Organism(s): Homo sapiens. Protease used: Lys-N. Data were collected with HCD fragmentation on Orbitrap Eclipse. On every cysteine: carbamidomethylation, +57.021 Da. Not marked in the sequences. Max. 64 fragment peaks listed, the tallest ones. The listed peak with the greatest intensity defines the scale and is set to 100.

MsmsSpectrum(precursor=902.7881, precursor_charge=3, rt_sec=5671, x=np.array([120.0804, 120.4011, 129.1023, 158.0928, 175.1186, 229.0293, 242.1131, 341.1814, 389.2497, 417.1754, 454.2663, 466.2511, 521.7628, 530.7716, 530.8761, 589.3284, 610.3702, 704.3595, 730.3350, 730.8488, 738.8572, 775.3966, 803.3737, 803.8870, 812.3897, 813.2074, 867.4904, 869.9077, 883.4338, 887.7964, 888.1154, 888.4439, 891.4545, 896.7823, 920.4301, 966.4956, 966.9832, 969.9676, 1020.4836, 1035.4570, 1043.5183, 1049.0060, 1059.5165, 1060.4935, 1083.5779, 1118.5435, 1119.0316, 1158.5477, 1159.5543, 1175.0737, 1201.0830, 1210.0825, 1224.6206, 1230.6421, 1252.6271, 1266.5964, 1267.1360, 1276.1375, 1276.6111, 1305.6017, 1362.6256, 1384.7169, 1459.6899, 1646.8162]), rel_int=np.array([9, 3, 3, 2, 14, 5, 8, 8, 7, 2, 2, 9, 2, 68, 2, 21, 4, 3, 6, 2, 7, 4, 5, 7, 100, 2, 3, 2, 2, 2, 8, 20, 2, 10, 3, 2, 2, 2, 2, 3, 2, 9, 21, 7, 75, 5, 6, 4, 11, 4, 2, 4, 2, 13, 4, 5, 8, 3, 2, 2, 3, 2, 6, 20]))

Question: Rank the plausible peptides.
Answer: (ac)-AQVLRGTVTDFPGFDERADAETLR 0.99

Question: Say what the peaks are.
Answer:
175.1186	y1
389.2497	y3
589.3284	y5
704.3595	y6
775.3966	y7
466.2511	y8^2
530.7716	y9^2
738.8572	y13^2
812.3897	y14^2
869.9077	y15^2
920.4301	y16^2
969.9676	y17^2
1020.4836	y18^2
1049.0060	y19^2
242.1131	b2
341.1814	b3
454.2663	b4
610.3702	b5
1083.5779	b10
1230.6421	b11
1384.7169	b13
1646.8162	b15
888.4439	b16^2
966.4956	b17^2
1059.5165	b19^2
1159.5543	b21^2
1210.0825	b22^2
158.0928	y1-NH3
1043.5183	y9-NH3
521.7628	y9-H2O^2
1158.5477	y10-NH3
1305.6017	y11-NH3
1362.6256	y12-NH3
1459.6899	y13-NH3
730.3350	y13-NH3^2
803.3737	y14-H2O^2
803.8870	y14-NH3^2
1118.5435	y20-NH3^2
1175.0737	y21-NH3^2
1224.6206	y22-NH3^2
1201.0830	b22-H2O^2
896.7823	precursor-H2O^3
417.1754	internal-DFPG
120.0804	F immonium

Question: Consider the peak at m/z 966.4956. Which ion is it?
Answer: mz=966.4956; ion=b17^2; description=the first 17 residues (AQVLRGTVTDFPGFDER), charge 2+

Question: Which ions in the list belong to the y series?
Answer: y1, y3, y5, y6, y7, y8, y9, y13, y14, y15, y16, y17, y18 and y19.

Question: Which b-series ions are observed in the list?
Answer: b2, b3, b4, b5, b10, b11, b13, b15, b16, b17, b19, b21 and b22.

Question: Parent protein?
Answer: Annexin A5 (ANXA5, P08758), residues 2 to 25.